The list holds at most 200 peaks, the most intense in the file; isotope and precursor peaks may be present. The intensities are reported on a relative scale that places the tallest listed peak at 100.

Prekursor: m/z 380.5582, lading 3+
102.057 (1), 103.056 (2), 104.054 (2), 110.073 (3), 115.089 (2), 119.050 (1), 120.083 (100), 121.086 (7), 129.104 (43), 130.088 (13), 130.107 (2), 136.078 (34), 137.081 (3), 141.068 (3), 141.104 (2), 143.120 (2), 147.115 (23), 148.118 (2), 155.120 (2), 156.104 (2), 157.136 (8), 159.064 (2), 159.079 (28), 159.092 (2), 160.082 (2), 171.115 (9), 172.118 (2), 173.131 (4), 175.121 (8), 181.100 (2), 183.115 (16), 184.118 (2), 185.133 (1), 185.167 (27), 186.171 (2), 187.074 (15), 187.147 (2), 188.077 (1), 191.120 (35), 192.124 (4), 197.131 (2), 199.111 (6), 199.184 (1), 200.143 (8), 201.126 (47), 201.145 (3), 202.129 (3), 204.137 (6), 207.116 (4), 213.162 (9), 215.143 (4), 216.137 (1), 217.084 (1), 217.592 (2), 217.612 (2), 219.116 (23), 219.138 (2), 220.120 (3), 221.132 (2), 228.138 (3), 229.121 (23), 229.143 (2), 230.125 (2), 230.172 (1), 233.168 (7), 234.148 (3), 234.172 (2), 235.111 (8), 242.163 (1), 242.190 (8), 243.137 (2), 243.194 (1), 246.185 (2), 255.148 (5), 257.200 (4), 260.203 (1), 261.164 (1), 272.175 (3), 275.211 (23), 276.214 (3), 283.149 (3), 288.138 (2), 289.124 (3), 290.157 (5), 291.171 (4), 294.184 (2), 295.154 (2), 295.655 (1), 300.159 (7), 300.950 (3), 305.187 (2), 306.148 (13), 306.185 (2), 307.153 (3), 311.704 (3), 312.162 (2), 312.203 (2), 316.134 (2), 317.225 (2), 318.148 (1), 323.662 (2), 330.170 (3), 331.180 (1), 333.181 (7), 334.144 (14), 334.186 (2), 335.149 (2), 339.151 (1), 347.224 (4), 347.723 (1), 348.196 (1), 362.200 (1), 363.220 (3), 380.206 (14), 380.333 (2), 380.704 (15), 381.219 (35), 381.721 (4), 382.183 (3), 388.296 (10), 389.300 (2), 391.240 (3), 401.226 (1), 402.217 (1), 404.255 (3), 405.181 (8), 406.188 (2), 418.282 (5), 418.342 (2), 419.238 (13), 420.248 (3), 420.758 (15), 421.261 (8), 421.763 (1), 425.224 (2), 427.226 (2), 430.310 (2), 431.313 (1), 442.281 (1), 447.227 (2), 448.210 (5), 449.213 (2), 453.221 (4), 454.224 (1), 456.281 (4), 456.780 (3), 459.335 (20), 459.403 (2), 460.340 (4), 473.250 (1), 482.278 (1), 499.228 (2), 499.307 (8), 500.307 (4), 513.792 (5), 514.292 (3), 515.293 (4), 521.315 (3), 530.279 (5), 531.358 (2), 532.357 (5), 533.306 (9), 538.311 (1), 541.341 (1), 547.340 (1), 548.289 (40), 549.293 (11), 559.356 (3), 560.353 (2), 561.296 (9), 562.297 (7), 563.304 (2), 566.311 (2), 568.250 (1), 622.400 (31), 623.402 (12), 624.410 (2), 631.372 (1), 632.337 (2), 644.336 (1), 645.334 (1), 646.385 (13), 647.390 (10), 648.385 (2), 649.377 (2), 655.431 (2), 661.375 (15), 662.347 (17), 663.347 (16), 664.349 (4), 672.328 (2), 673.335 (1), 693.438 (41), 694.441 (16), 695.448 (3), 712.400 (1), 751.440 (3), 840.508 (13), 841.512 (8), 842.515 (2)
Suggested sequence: LDAFAYAIKK (prob. 0.99)
PTMs: none | Formula: C55H86N12O14 | Monoisotopic mass: 1138.6386 Da | Precursor mass error: +12.4 ppm | Backbone bonds with an ion: 9 of 9
Identified fragments: [(147.115, "y1"), (275.211, "y2"), (388.296, "y3"), (459.335, "y4"), (230.172, "y4++"), (622.400, "y5"), (311.704, "y5++"), (693.438, "y6"), (347.224, "y6++"), (840.508, "y7"), (420.758, "y7++"), (456.281, "y8++"), (513.792, "y9++"), (229.121, "b2"), (300.159, "b3"), (447.227, "b4"), (129.104, "y1-H2O"), (130.088, "y1-NH3"), (257.200, "y2-H2O"), (201.126, "a2"), (419.238, "a4"), (157.136, "int AI-CO"), (159.079, "int DA-CO"), (185.133, "int AI"), (187.074, "int DA"), (191.120, "int AF-CO"), (207.116, "int AY-CO"), (219.116, "int AF"), (235.111, "int AY"), (242.190, "int IK"), (306.148, "int AYA"), (334.144, "int DAF"), (348.196, "int YAI"), (382.183, "int FAY"), (405.181, "int DAFA"), (453.221, "int AFAY"), (120.083, "Imm-F"), (136.078, "Imm-Y"), (121.086, "Imm-F 13C"), (130.107, "y1-H2O 13C"), (137.081, "Imm-Y 13C"), (148.118, "y1 13C"), (160.082, "int DA-CO 13C"), (188.077, "int DA 13C"), (192.124, "int AF-CO 13C"), (202.129, "a2 13C"), (220.120, "int AF 13C"), (230.125, "b2 13C"), (243.194, "int IK 13C"), (276.214, "y2 13C"), (307.153, "int AYA 13C"), (312.203, "y5++ 13C"), (335.149, "int DAF 13C"), (347.723, "y6++ 13C"), (389.300, "y3 13C"), (406.188, "int DAFA 13C"), (421.261, "y7++ 13C"), (421.763, "y7++ 13C2"), (454.224, "int AFAY 13C"), (456.780, "y8++ 13C"), (460.340, "y4 13C"), (514.292, "y9++ 13C"), (623.402, "y5 13C"), (624.410, "y5 13C2"), (694.441, "y6 13C"), (695.448, "y6 13C2"), (841.512, "y7 13C"), (842.515, "y7 13C2")]

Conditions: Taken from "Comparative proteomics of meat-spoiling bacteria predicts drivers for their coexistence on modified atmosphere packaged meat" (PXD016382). Conditions of this sample: material: bacterial cells; medium: meat simulation medium; time: exponential growth phase. Proteolysis was carried out with trypsin. Fragmentation: HCD; instrument: Q Exactive HF-X.